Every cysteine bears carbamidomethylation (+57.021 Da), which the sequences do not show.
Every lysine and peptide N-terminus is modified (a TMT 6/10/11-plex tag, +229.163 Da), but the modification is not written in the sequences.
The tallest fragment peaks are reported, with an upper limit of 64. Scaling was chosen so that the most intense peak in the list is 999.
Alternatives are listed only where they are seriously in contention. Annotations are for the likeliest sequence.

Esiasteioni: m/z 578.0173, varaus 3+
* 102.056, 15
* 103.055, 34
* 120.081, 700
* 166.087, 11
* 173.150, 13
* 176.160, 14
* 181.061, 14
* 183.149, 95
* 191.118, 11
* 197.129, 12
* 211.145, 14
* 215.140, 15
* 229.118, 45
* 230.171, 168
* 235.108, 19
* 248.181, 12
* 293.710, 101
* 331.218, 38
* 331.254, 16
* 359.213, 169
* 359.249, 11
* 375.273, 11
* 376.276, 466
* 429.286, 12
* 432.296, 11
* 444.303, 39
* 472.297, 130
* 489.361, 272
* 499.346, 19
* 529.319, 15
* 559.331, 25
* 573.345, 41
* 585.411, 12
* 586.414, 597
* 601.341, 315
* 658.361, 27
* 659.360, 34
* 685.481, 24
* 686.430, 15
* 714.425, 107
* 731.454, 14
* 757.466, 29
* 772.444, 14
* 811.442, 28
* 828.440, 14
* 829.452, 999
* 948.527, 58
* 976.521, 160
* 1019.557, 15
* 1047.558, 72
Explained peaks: y1 +K at 376.276; y2 +L at 489.361; y3 +P at 586.414; y3++ at 293.710; y4 +V at 685.481; b1 +E at 359.213; b2 +I at 472.297; b3 +E at 601.341; b4 +L at 714.425; b5 +D at 829.452; b6 +F at 976.521; b7 +A at 1047.558; y1-NH3 at 359.249; b5-H2O at 811.442; a1 at 331.218; a2 at 444.303; a3 at 573.345; a4 at 686.430; a6 at 948.527; a7 at 1019.557; internal PL-CO at 183.149; internal VP at 197.129; internal PL at 211.145; internal LD at 229.118; imm. E at 102.056; imm. F at 120.081; cleaved tag at 230.171
Top hit: EIELDFAVPLK, probability 99%
Modified residues: only the fixed ones; Monoisotopic mass: 1731.0224 Da; Precursor mass error: +4.4 ppm; Backbone bonds with an ion: 10 of 10; Source protein: Titin (Ttn, A2ASS6); Species: Mus musculus; Observed mass: 1731.030 Da

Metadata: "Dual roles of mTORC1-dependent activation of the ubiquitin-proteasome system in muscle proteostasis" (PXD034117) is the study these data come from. This one is from Mus musculus. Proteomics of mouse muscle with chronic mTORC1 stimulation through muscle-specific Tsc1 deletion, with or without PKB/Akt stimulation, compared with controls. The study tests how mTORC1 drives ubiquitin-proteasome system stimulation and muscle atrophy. Proteins were digested with trypsin. Spectra were acquired on Q Exactive HF.